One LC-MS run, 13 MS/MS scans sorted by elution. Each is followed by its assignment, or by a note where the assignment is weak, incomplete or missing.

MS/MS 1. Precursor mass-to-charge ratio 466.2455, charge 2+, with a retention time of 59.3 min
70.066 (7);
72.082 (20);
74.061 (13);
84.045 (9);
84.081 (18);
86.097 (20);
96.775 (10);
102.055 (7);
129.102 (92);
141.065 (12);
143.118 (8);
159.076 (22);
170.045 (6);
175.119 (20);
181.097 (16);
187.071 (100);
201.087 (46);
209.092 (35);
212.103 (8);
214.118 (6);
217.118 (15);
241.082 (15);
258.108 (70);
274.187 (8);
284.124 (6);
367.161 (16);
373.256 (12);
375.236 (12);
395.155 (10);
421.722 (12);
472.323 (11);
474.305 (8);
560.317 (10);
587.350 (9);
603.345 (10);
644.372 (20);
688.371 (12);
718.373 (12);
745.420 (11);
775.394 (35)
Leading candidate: ADTGDVVVR
Probability correct: 99%
Molecular formula: C38H66N12O15; Theoretical neutral mass: 930.4771 Da; Precursor error: -0.7 ppm; Share of listed intensity explained: 33%; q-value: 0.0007
Assignments: 187.07: b2 | 159.08: a2 | 644.37: y6 | 72.08: imm. V | 175.12: y1 | 74.06: imm. T | 421.72: y8-H2O++ | 373.26: y3 | 472.32: y4 | 745.42: y7 | 587.35: y5 | 274.19: y2

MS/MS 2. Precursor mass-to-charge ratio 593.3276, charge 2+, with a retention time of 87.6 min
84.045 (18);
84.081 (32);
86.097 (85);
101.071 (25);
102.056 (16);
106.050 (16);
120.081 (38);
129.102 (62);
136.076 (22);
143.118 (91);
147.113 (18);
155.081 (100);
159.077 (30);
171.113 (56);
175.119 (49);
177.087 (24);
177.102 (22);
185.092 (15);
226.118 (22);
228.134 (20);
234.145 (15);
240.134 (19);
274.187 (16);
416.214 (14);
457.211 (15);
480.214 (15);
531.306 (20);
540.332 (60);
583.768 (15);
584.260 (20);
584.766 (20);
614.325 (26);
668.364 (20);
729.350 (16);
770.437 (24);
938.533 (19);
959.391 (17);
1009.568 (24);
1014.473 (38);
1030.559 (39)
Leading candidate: KEIGLQTPAAAS
Probability correct: 90%
Molecular formula: C51H88N14O18; Theoretical neutral mass: 1184.6401 Da; Precursor error: +0.5 ppm; Share of listed intensity explained: 28%; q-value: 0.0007
Assignments: 86.10: imm. L/I | 84.08: imm. K-NH3 | 159.08: y2-H2O | 101.07: imm. Q | 1009.57: b10 | 177.09: y2 | 770.44: b7 | 938.53: b9 | 240.13: b2-H2O | 84.05: imm. E-H2O | 106.05: y1 | 102.06: imm. E | 416.21: y5

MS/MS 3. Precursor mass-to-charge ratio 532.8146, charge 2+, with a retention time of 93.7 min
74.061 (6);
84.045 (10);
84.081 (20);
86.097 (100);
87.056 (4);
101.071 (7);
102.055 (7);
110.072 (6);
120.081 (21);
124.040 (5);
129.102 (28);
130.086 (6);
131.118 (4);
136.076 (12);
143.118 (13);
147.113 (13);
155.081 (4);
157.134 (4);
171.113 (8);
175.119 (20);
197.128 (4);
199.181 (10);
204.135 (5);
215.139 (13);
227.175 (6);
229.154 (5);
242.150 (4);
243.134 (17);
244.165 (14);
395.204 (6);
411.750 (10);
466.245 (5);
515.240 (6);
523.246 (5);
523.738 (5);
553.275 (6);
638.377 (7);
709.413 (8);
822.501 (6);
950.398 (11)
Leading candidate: LELAGHAVVR
Probability correct: 90%
Molecular formula: C47H81N15O13; Theoretical neutral mass: 1063.6138 Da; Precursor error: +0.8 ppm; Share of listed intensity explained: 51%; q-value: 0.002
Assignments: 86.10: imm. L/I | 175.12: y1 | 243.13: b2 | 215.14: a2 | 143.12: internal AV-CO | 411.75: y8++ | 84.05: imm. E-H2O | 709.41: y7 | 171.11: internal AV | 102.06: imm. E | 638.38: y6 | 110.07: imm. H | 822.50: y8 | 242.15: internal LAG

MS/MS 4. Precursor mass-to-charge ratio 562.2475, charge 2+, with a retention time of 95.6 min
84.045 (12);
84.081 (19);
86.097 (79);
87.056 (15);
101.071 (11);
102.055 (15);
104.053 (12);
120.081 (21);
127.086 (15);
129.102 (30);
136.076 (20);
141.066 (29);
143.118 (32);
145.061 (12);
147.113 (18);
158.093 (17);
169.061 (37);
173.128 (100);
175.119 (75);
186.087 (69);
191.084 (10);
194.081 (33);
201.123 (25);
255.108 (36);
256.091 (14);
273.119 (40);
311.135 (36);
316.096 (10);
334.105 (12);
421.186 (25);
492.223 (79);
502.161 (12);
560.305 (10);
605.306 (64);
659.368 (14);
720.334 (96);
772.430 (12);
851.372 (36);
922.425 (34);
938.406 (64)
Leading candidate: ANSMDIAMDR
Probability correct: 99%
Molecular formula: C43H74N14O17S2; Theoretical neutral mass: 1122.4798 Da; Precursor error: +0.6 ppm; Share of listed intensity explained: 61%; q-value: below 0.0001
Assignments: 720.33: y6 | 86.10: imm. L/I | 492.22: y4 | 175.12: y1 | 186.09: b2 | 605.31: y5 | 938.41: y8 | 273.12: b3 | 169.06: b2-NH3 | 851.37: y7 | 255.11: b3-H2O | 421.19: y3 | 158.09: a2 | 87.06: imm. N | 256.09: b3-NH3 | 334.11: internal SMD | 104.05: imm. M | 502.16: b5-NH3 | 316.10: internal SMD-H2O

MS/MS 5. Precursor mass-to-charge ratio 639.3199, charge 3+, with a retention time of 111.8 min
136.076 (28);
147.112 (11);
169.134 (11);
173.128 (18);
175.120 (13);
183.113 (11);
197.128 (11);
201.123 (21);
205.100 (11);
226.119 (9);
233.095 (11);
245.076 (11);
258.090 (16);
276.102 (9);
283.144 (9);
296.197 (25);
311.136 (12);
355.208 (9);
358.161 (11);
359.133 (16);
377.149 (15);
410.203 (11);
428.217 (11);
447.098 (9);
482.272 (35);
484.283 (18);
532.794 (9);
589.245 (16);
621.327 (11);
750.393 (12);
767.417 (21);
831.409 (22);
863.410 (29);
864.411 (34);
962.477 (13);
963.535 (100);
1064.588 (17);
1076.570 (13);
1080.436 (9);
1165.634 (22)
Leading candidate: GSMTMGSVTTPVQGNLHAK
Probability correct: 90%
Molecular formula: C79H134N24O27S2; Theoretical neutral mass: 1914.9292 Da; Precursor error: +4.5 ppm; Share of listed intensity explained: 49%; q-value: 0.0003
Assignments: 963.54: y9 | 482.27: y9++ | 1165.63: y11 | 767.42: y7 | 201.12: y2-NH3 | 1064.59: y10 | 258.09: b3-H2O | 377.15: b4 | 750.39: y7-NH3 | 233.10: internal MT | 147.11: y1 | 197.13: internal PV | 169.13: internal PV-CO | 205.10: internal MT-CO | 532.79: y10++ | 355.21: y3 | 276.10: b3

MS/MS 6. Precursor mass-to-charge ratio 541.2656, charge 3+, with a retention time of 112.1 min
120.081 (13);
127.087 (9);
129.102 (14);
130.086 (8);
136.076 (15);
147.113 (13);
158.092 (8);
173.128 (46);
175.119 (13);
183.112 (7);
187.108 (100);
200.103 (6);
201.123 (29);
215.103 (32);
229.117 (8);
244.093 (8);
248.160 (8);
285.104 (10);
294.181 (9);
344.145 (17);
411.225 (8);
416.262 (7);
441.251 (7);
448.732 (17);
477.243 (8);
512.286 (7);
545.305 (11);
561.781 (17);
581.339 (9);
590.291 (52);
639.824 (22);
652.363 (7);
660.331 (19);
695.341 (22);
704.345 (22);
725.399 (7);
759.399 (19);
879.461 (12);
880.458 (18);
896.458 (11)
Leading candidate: DVEVGPEHVDEGLAR
Probability correct: 99%
Molecular formula: C68H108N20O26; Theoretical neutral mass: 1620.7744 Da; Precursor error: +0.4 ppm; Share of listed intensity explained: 63%; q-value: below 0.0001
Assignments: 187.11: a2 | 590.29: y11++ | 215.10: b2 | 201.12: internal VE-CO | 704.35: y13++ | 695.34: y13-H2O++ | 639.82: y12++ | 660.33: y6 | 759.40: y7 | 448.73: y8++ | 344.15: b3 | 561.78: y10++ | 175.12: y1 | 545.31: y5 | 896.46: y8 | 229.12: internal VE | 158.09: y1-NH3 | 416.26: y4

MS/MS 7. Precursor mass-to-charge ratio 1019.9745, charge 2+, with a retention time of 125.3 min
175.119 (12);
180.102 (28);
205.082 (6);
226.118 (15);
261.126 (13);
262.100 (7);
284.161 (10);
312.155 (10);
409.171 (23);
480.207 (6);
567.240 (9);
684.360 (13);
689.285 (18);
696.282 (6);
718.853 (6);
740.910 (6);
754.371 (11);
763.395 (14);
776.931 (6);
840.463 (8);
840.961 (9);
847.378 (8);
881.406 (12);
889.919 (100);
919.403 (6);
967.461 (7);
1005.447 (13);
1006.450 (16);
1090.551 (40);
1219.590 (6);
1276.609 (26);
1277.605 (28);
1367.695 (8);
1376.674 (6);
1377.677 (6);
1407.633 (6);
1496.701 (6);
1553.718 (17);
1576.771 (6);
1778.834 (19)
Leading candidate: LM(+15.99)PQGGYGEPTEGGFNQIK
Probability correct: 90%
Molecular formula: C89H135N23O30S; Theoretical neutral mass: 2037.9466 Da; Precursor error: -6.0 ppm; Share of listed intensity explained: 49%; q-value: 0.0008
Assignments: 889.92: y17++ | 1090.55: y10 | 1277.61: y12 iso1 | 1276.61: y12 | 1778.83: y17 | 1553.72: y15 | 226.12: internal PQ | 261.13: b2 | 881.41: y17-NH3++ | 1496.70: y14 | 1219.59: y11

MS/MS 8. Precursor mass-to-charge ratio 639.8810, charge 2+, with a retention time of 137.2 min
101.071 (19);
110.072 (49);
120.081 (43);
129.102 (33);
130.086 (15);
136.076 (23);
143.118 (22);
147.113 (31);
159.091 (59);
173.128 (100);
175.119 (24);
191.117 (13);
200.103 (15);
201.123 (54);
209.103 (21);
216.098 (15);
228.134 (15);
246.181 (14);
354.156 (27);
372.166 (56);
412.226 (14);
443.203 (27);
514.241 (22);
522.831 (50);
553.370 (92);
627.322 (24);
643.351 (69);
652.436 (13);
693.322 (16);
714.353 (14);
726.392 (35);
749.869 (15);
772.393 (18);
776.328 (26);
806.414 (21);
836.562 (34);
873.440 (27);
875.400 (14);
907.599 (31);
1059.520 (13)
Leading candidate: SFHAALVPPLVK
Probability correct: 99%
Molecular formula: C62H99N15O14; Theoretical neutral mass: 1277.7496 Da; Precursor error: -1.7 ppm; Share of listed intensity explained: 52%; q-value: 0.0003
Assignments: 553.37: y5 | 372.17: b3 | 522.83: y10++ | 110.07: imm. H | 120.08: imm. F | 726.39: b7 | 836.56: y8 | 129.10: y1-H2O | 907.60: y9 | 147.11: y1 | 354.16: b3-H2O | 443.20: b4 | 627.32: b6 | 514.24: b5 | 209.10: internal HA | 130.09: y1-NH3 | 246.18: y2 | 412.23: b8++ | 652.44: y6

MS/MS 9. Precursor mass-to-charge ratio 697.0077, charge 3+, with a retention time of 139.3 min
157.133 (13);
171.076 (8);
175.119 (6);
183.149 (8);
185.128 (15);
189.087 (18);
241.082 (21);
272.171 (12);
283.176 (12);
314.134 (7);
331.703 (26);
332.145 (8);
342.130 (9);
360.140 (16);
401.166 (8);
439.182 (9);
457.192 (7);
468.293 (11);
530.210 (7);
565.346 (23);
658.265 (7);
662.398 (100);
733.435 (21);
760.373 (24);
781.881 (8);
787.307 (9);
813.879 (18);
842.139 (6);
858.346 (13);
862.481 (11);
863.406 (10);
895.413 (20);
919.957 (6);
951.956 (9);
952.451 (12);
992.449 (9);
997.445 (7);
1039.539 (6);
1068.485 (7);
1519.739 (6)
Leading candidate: (+42.01)-TDTPLPSTDEQEAPPPVPR
Probability correct: 99%
Molecular formula: C90H141N23O34; Theoretical neutral mass: 2088.0011 Da; Precursor error: +0.1 ppm; Share of listed intensity explained: 68%; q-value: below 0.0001
Assignments: 662.40: y6 | 331.70: y6++ | 760.37: y14++ | 565.35: y5 | 733.44: y7 | 241.08: b2-H2O | 189.09: internal ST | 360.14: b3 | 272.17: y2 | 283.18: y5++ | 468.29: y4 | 862.48: y8 | 342.13: b3-H2O | 439.18: b4-H2O | 171.08: internal ST-H2O | 401.17: internal PSTD | 332.15: a3 | 457.19: b4 | 530.21: internal PSTDE | 314.13: internal DTP | 658.27: internal PSTDEQ | 175.12: y1 | 1519.74: y14

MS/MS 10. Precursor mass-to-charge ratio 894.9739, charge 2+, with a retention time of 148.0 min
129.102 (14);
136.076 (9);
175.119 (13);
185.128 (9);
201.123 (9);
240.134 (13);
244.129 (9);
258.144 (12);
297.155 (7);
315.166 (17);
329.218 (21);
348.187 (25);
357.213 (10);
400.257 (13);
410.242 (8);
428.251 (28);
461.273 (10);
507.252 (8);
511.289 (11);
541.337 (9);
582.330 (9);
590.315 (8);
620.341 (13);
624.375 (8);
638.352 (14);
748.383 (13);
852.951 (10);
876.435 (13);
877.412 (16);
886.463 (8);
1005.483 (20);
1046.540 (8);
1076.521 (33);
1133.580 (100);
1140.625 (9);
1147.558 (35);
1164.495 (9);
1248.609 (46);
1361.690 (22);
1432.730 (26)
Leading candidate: TLSGPSIPSVVASSTETR
Probability correct: 60%
Assignments: 1133.58: y11 | 638.35: b7-H2O | 175.12: y1 | 886.46: prec-NH3++

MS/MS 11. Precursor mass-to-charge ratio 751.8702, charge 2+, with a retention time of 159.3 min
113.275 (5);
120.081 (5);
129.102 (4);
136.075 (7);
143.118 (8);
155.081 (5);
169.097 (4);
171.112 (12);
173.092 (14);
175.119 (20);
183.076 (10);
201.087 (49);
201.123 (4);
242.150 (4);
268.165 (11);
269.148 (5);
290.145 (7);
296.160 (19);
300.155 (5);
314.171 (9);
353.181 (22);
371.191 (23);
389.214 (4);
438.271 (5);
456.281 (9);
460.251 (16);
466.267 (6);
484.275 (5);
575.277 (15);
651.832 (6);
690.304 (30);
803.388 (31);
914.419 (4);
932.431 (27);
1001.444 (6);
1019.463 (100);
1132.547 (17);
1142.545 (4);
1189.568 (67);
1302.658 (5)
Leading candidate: EAIGLSEIDDAVDR
Probability correct: 99%
Molecular formula: C62H103N17O26; Theoretical neutral mass: 1501.7260 Da; Precursor error: -0.1 ppm; Share of listed intensity explained: 90%; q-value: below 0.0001
Assignments: 1019.46: y9 | 1189.57: y11 | 201.09: b2 | 803.39: y7 | 690.30: y6 | 932.43: y8 | 371.19: b4 | 353.18: b4-H2O | 175.12: y1 | 296.16: b3-H2O | 1132.55: y10 | 460.25: y4 | 575.28: y5 | 173.09: a2 | 171.11: internal IG | 183.08: b2-H2O | 456.28: a5 | 314.17: b3 | 143.12: internal IG-CO | 290.15: y2 | 1001.44: y9-H2O | 651.83: y12++ | 466.27: b5-H2O | 1302.66: y12 | 484.28: b5 | 201.12: internal LS | 914.42: y8-H2O | 389.21: y3 | 242.15: internal AIG

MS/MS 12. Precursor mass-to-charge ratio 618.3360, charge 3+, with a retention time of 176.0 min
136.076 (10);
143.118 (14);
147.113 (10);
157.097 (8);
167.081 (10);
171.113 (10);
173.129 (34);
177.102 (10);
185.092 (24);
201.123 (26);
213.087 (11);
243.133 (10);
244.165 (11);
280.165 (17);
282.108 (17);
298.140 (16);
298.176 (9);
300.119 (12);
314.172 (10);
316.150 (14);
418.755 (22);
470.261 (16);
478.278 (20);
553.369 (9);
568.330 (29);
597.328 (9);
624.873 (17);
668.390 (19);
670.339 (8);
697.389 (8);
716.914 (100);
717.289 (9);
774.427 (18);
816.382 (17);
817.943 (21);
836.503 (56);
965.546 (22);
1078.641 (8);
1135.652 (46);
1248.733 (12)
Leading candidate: LEAIPSLTVINATEEPR
Probability correct: 90%
Molecular formula: C81H137N21O28; Theoretical neutral mass: 1851.9942 Da; Precursor error: -4.3 ppm; Share of listed intensity explained: 7%; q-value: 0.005
Assignments: 816.38: y7 | 316.15: y5++ | 243.13: b2 | 314.17: b3

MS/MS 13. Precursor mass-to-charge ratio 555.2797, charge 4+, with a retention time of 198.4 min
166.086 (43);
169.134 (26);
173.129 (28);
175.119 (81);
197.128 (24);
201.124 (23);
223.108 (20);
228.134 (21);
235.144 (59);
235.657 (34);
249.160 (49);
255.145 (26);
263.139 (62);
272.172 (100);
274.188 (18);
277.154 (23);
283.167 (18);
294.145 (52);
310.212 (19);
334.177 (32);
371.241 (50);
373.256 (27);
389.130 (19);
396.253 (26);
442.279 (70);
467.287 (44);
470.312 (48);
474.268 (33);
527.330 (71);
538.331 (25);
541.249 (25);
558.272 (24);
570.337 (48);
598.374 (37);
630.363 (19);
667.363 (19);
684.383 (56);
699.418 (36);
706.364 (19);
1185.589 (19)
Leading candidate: AAGMNLFQTVDSDALNQAVPR
Probability correct: 90%
Molecular formula: C94H152N28O32S; Theoretical neutral mass: 2217.0848 Da; Precursor error: +2.2 ppm; Share of listed intensity explained: 37%; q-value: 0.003
Assignments: 272.17: y2 | 175.12: y1 | 442.28: y4 | 684.38: y6 | 371.24: y3 | 570.34: y5 | 334.18: y6-NH3++ | 255.15: y2-NH3 | 541.25: b6-NH3 | 558.27: b6 | 389.13: internal DSDA | 1185.59: y11

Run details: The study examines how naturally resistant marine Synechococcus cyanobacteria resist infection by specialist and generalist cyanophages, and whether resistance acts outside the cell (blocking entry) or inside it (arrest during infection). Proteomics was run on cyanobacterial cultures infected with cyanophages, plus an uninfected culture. The sample: organism: Synechococcus; treatment: cyanophage infection. The peptides come from proteins digested with trypsin. Spectra from Q Exactive, fragmentation method HCD.